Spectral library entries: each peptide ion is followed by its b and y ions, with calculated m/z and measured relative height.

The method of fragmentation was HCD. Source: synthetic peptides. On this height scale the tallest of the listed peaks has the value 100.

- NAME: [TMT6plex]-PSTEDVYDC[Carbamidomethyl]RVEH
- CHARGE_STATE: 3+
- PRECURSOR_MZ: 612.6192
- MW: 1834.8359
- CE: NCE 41
MZ	RelativeIntensity	ion
156.077	44	y1
285.119	5	y2
350.663	13	y5^2
384.188	4	y3
414.255	13	b2
489.709	2	y7^2
515.303	17	b3
644.345	19	b4
700.320	21	y5
726.835	6	b10^2
759.372	100	b5
815.346	14	y6
858.441	8	b6
978.410	8	y7
1136.531	5	b8

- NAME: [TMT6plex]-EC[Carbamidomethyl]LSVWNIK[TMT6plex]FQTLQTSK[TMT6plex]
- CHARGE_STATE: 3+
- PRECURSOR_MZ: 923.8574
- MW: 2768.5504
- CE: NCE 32
MZ	RelativeIntensity	ion
359.213	62	b1
376.276	68	y1
463.308	61	y2
519.243	58	b2
564.355	62	y3
632.328	49	b3
692.414	70	y4
719.360	100	b4
769.969	34	y9^2
794.950	77	b9^2
805.498	45	y5
818.428	100	b5
826.511	18	y10^2
868.484	35	b10^2
883.532	12	y11^2
906.546	59	y6
932.513	42	b11^2
976.572	41	y12^2
983.037	38	b12^2
1004.507	42	b6
1026.106	14	y13^2
1034.604	43	y7
1039.579	19	b13^2
1069.622	20	y14^2
1103.608	19	b14^2
1118.550	69	b7
1154.132	8	b15^2
1181.673	65	y8
1197.648	11	b16^2
1206.180	20	y16^2
1231.634	46	b8
1538.931	22	y9
1588.892	8	b9
1652.015	11	y10
1766.058	9	y11

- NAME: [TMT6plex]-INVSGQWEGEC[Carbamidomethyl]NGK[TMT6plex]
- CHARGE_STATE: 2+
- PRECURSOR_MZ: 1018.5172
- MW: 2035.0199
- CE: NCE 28
MZ	RelativeIntensity	ion
343.254	96	b1
376.276	26	y1
433.297	36	y2
457.297	62	b2
547.340	26	y3
556.366	77	b3
643.398	54	b4
700.419	22	b5
707.371	51	y4
790.372	4	y12^2
828.478	57	b6
836.413	8	y5
847.394	7	y13^2
893.435	100	y6
1014.557	31	b7
1022.477	43	y7
1143.600	49	b8
1200.621	5	b9
1208.557	30	y8
1329.664	19	b10
1393.637	22	y10
1480.669	28	y11
1603.737	4	b12
1693.780	9	y13

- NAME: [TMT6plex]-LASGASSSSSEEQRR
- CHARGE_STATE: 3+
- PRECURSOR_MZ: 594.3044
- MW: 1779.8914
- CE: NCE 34
MZ	RelativeIntensity	ion
175.119	55	y1
230.143	91	y3^2
294.664	51	y4^2
343.254	37	b1
402.702	11	y6^2
414.291	20	b2
446.218	11	y7^2
459.279	8	y3
489.734	8	y8^2
501.323	15	b3
533.250	8	y9^2
558.345	40	b4
576.766	14	y10^2
612.284	8	y11^2
629.382	66	b5
640.795	9	y12^2
684.311	32	y13^2
716.414	37	b6
719.829	100	y14^2
803.446	25	b7
803.897	65	b14^2
804.396	66	y6
890.478	12	b8
977.510	8	b9
1193.585	12	b11
1322.627	14	b12

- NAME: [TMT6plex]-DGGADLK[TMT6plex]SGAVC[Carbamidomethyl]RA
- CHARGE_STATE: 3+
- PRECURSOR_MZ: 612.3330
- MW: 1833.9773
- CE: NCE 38
MZ	RelativeIntensity	ion
246.156	4	y2
345.197	100	b1
402.219	2	b2
406.187	3	y3
459.240	3	b3
505.255	2	y4
530.277	3	b4
539.305	5	y8^2
558.327	9	b7^2
595.847	38	y9^2
601.843	2	b8^2
630.353	13	b9^2
633.314	6	y6
645.304	29	b5
653.361	3	y10^2
665.872	21	b10^2
715.406	7	b11^2
720.346	7	y7
745.901	36	y13^2
758.388	4	b6
795.422	5	b12^2